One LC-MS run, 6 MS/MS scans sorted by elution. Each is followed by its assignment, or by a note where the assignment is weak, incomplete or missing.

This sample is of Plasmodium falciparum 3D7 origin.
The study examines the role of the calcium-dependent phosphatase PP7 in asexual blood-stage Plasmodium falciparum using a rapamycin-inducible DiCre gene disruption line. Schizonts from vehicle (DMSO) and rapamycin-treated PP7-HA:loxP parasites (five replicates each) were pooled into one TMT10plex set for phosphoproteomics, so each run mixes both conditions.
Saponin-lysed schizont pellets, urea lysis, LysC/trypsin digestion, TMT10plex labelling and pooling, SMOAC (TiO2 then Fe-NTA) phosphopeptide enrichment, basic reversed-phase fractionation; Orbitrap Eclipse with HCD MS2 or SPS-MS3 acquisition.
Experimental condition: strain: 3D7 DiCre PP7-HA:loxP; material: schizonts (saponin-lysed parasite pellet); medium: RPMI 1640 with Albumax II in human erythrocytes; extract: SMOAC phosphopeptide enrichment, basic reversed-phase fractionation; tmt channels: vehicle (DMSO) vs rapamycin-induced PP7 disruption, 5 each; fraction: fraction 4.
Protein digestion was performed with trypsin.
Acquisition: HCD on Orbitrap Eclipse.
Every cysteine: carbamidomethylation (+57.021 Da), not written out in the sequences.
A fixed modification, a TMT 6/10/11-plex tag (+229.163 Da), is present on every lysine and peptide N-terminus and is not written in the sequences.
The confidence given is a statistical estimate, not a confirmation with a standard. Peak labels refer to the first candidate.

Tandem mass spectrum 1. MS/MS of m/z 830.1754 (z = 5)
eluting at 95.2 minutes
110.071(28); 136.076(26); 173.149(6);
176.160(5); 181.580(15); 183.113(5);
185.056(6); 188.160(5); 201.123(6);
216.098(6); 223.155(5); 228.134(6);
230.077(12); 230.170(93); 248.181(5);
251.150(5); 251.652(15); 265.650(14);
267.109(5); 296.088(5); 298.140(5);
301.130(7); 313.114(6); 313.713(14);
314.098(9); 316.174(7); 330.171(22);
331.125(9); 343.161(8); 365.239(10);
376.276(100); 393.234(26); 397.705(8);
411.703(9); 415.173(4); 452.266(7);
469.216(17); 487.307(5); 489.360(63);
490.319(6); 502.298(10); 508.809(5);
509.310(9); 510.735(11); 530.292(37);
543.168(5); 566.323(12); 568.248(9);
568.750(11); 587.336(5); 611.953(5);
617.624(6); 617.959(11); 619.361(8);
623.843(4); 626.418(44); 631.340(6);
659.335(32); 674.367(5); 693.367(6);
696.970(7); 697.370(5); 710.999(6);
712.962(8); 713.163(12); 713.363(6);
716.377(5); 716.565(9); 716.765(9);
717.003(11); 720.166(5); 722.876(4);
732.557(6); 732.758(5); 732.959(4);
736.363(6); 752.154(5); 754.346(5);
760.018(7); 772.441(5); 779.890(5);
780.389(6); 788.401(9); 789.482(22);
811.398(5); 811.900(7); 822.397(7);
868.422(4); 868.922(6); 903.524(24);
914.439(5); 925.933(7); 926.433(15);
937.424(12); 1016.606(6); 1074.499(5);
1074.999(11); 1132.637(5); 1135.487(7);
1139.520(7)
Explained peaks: Imm-H at 110.07, Imm-Y at 136.08, int NT at 216.10, int HI-28 at 223.16, int IN at 228.13, int ND at 230.08, intact tag at 230.17, int HI at 251.15, b2^2 at 265.65, int HE at 267.11, int YH at 301.13, int DNT-18 at 313.11, y3^2 at 313.71, b3^2 at 330.17, int DNT at 331.13, int NDL at 343.16, a1 at 365.24, y1 at 376.28, b1 at 393.23, b4^2 at 411.70, int NYH at 415.17, y5^2 at 452.27, b5^2 at 469.22, int EK at 487.31, y2 at 489.36, a2 at 502.30, y6^2 at 508.81, b6-98^2 at 510.74, b2 at 530.29, y7^2 at 566.32, b7-98^2 at 568.25, b7-98^2 13C at 568.75, int KND at 587.34, y3 at 626.42, a3 at 631.34, b3 at 659.34, int DEKN at 716.38, y11-17^2 at 779.89, y11-17^2 13C at 780.39, y11^2 at 788.40, y4 at 789.48, b9-98^2 at 811.40, b9-98^2 13C at 811.90, b4 at 822.40, b10-98^2 at 868.42, b10-98^2 13C at 868.92, y5 at 903.52, b11-98^2 at 925.93, b11-98^2 13C at 926.43, b5 at 937.42, y6 at 1016.61, b7-98 at 1135.49
Possible sequences: {"YHEYDT(ph)DEKNDLS(ph)DEVDNTNDINYHIK": 0.85, "YHEYDT(ph)DEKNDLSDEVDNT(ph)NDINYHIK": 0.10}
The peaks do not settle the modification site.

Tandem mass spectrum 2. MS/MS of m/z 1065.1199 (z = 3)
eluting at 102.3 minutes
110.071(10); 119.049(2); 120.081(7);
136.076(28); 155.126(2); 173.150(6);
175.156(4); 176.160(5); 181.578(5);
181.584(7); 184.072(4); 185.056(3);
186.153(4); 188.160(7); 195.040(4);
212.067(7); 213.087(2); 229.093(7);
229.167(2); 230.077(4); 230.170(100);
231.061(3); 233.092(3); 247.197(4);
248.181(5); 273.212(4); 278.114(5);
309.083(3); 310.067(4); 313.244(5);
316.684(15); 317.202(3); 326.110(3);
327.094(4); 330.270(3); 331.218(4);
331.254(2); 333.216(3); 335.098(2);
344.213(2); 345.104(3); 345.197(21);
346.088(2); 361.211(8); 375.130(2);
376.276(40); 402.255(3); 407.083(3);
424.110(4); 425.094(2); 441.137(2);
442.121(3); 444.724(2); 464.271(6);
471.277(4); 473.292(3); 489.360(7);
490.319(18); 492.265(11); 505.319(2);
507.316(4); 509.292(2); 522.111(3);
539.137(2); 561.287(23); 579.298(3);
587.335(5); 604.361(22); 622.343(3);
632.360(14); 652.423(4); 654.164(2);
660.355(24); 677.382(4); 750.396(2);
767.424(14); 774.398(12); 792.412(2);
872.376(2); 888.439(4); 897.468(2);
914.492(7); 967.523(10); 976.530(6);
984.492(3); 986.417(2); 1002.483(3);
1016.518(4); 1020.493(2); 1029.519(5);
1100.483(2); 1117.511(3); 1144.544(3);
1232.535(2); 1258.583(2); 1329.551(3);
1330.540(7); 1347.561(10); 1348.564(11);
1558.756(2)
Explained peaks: Imm-F at 120.08, Imm-Y at 136.08, int NN at 229.09, int ND at 230.08, intact tag at 230.17, int DD at 231.06, int YN at 278.11, a1 at 317.20, int NDD at 345.10, b1 at 345.20, int DDD at 346.09, y1 at 376.28, a2 at 464.27, y2-17 at 473.29, y2 at 490.32, b2 at 492.27, b3-98 at 561.29, y3-17 at 587.34, y3 at 604.36, b4-98 at 660.36, y4-17 at 750.40, y4 at 767.42, b5-98 at 774.40, b5 at 872.38, b6-98 at 888.44, y5-17 at 897.47, y5 at 914.49, b6 at 986.42, b7-98 at 1002.48, y6 at 1029.52, b8-98 at 1117.51, y7 at 1144.54, b9-98 at 1232.54, y8 at 1258.58, b10-98 at 1347.56, b10-98 13C at 1348.56
Possible sequences: {"DFS(ph)VNNNDDDVYNNNDDFYNNK": 0.99}

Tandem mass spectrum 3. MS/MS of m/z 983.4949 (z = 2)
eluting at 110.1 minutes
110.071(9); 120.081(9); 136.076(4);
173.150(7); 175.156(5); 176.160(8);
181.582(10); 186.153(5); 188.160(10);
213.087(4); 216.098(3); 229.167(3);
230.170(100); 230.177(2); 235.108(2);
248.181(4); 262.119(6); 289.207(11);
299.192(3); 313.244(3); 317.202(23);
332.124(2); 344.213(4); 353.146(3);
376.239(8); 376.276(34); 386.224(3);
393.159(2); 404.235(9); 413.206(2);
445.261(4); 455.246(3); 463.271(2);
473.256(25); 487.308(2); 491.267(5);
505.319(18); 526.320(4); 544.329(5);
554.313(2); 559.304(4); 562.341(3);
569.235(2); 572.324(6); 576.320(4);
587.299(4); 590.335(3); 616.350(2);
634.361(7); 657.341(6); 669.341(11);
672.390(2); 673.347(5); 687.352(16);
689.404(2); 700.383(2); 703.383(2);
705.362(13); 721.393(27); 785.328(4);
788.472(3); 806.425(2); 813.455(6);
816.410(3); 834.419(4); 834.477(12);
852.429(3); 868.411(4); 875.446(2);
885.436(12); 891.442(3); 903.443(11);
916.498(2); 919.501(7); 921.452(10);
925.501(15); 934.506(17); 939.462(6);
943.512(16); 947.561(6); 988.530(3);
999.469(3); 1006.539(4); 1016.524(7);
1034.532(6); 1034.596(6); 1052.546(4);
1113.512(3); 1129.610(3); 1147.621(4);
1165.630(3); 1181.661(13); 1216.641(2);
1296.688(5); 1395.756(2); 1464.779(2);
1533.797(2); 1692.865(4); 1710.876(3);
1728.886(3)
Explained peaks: Imm-F at 120.08, intact tag at 230.17, int FS at 235.11, a1 at 289.21, b1 at 317.20, a2 at 376.24, y1 at 376.28, b2-18 at 386.22, b2 at 404.24, b3-98 at 473.26, y2-18 at 487.31, y2 at 505.32, b4-98 at 572.32, y3-18 at 616.35, y3 at 634.36, b5-98 at 687.35, y4-18 at 703.38, y4 at 721.39, b5 at 785.33, b6-98 at 834.42, y5 at 834.48, b7-98 at 921.45, precursor-98^2 at 934.51, y6 at 947.56, b8-98 at 1034.53, y7 at 1034.60, b9-98 at 1147.62, y8 at 1181.66, y9 at 1296.69, y10 at 1395.76, y11-98 at 1464.78
Possible sequences: {"SSS(ph)VDFSLISEEK": 0.98}

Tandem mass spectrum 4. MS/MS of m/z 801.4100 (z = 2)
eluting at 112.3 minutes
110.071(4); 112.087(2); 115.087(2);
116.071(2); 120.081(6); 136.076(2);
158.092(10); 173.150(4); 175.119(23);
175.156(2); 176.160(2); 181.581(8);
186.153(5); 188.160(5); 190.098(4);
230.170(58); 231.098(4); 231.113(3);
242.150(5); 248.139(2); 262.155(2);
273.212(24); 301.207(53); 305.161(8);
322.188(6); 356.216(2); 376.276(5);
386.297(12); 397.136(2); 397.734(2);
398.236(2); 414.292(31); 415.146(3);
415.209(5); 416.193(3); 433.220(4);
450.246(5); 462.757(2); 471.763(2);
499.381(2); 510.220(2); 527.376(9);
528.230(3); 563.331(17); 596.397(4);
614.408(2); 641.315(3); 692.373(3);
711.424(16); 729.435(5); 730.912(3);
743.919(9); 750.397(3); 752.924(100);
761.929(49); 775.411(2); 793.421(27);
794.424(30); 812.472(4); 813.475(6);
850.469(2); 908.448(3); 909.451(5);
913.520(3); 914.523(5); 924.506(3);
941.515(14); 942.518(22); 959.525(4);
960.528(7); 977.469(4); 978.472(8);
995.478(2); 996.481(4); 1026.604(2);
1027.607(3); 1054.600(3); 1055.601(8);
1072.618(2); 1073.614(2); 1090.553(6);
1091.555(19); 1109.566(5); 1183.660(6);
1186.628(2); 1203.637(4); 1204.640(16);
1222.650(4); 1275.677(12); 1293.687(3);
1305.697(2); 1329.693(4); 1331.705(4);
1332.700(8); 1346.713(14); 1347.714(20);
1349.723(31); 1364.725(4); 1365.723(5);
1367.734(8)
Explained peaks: Imm-R-17 at 112.09, Imm-F at 120.08, y1-17 at 158.09, y1 at 175.12, intact tag at 230.17, a1 at 273.21, b1 at 301.21, y2-17 at 305.16, y2 at 322.19, a2 at 386.30, b2 at 414.29, y3-17 at 433.22, y3 at 450.25, a3 at 499.38, b3 at 527.38, y4 at 563.33, b4-98 at 596.40, y5 at 692.37, b5-98 at 711.42, y6-18 at 775.41, y6 at 793.42, b6-98 at 812.47, y7 at 908.45, b7-98 at 941.52, y8-98 at 977.47, b8-98 at 1054.60, y9-98 at 1090.55, y10-98 at 1203.64
Possible sequences: {"AILS(ph)DTEIQFR": 0.95}

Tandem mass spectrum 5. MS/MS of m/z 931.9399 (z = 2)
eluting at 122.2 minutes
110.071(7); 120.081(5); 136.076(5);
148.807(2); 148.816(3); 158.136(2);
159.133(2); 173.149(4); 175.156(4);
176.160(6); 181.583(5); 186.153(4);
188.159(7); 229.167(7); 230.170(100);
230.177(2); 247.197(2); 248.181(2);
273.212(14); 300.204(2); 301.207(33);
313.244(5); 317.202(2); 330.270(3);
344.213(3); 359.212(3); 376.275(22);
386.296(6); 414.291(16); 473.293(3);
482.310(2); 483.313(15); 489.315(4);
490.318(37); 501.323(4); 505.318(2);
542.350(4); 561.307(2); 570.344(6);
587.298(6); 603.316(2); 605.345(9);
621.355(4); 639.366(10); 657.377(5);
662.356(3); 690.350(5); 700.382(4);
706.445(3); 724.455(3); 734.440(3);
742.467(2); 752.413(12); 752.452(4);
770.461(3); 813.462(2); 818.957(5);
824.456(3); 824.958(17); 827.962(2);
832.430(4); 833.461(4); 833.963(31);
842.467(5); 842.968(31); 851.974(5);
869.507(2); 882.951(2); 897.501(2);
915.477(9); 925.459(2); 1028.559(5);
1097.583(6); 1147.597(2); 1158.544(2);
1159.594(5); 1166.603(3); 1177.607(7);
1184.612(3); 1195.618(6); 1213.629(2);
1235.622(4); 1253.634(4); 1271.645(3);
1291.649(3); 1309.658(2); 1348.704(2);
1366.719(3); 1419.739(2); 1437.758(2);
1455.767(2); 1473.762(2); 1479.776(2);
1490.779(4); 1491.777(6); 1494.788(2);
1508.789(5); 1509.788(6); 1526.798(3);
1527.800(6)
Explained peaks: Imm-F at 120.08, Imm-Y at 136.08, intact tag at 230.17, a1 at 273.21, b1 at 301.21, y1 at 376.28, a2 at 386.30, b2 at 414.29, y2-17 at 473.29, b3-98 at 483.31, y2 at 490.32, b4-98 at 570.34, y3 at 605.35, y4 at 752.41, precursor-98^2 at 882.95, y5 at 915.48, y6 at 1028.56, y7-98 at 1097.58, y8-98 at 1184.61
Possible sequences: {"ALS(ph)SS(ph)LYFDNK": 0.60, "ALSS(ph)S(ph)LYFDNK": 0.35}
The peaks do not settle the modification site.

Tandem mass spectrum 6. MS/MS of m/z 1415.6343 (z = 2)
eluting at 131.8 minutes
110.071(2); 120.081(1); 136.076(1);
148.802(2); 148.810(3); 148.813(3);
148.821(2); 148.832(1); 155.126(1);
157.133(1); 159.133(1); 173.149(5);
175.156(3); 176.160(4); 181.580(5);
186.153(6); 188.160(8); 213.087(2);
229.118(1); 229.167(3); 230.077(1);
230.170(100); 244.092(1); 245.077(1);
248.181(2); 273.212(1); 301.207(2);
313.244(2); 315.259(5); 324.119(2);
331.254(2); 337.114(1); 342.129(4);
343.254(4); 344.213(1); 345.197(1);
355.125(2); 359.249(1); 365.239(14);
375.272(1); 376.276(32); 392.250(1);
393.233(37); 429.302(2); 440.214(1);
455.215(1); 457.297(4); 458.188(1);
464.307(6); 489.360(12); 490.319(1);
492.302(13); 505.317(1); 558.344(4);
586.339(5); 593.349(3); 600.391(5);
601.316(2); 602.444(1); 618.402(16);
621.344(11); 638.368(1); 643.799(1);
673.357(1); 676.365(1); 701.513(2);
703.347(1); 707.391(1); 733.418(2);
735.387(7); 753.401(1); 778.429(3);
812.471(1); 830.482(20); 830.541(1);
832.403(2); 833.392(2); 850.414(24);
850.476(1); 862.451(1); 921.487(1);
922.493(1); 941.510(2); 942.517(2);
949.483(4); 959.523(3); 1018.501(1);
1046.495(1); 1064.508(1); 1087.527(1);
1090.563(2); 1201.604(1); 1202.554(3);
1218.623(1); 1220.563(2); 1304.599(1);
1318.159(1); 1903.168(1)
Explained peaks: Imm-Y at 136.08, int PD at 213.09, int VE at 229.12, int ND at 230.08, intact tag at 230.17, int EN at 244.09, int DE at 245.08, int EPD-18 at 324.12, int EPD at 342.13, y1-17 at 359.25, a1 at 365.24, y1 at 376.28, b1 at 393.23, int PDEL at 455.22, int VEND at 458.19, a2 at 464.31, y2 at 489.36, b2 at 492.30, a3 at 593.35, y3-18 at 600.39, y3 at 618.40, b3 at 621.34, a4 at 707.39, b4 at 735.39, y5-18 at 812.47, y5 at 830.48, b5-18 at 832.40, b5-17 at 833.39, b5 at 850.41, a6 at 921.49, a6 13C at 922.49, y6-18 at 941.51, y6-18 13C at 942.52, b6 at 949.48, y6 at 959.52, b7-98 at 1018.50, y7 at 1090.56, y8-17 at 1201.60, y8 at 1218.62, b9-98 at 1220.56
Possible sequences: {"YVENDVS(ph)SDT(ph)LQMEPDELK": 0.65, "YVENDVSS(ph)DT(ph)LQMEPDELK": 0.30, "YVENDVS(ph)S(ph)DTLQMEPDELK": 0.05}
The peaks do not settle the modification site.